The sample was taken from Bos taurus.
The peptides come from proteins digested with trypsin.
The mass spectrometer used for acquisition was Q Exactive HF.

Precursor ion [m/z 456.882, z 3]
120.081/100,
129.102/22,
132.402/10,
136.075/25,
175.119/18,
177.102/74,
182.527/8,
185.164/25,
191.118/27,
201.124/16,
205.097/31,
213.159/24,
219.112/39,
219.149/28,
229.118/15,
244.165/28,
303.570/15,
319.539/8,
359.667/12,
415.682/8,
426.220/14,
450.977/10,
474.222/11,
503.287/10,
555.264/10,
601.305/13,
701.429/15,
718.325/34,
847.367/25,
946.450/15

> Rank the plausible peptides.
GFAFVEYENHR
Probability: 99%

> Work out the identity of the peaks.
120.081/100 immonium F,
129.102/22 ?,
132.402/10 ?,
136.075/25 immonium Y,
175.119/18 y1,
177.102/74 a2,
182.527/8 ?,
185.164/25 ?,
191.118/27 internal-FA-CO,
201.124/16 internal-VE-CO,
205.097/31 b2,
213.159/24 ?,
219.112/39 internal-FA,
219.149/28 ?,
229.118/15 internal-VE,
244.165/28 ?,
303.570/15 ?,
319.539/8 ?,
359.667/12 y5++,
415.682/8 ?,
426.220/14 y3,
450.977/10 ?,
474.222/11 ?,
503.287/10 ?,
555.264/10 y4,
601.305/13 ?,
701.429/15 ?,
718.325/34 y5,
847.367/25 y6,
946.450/15 ?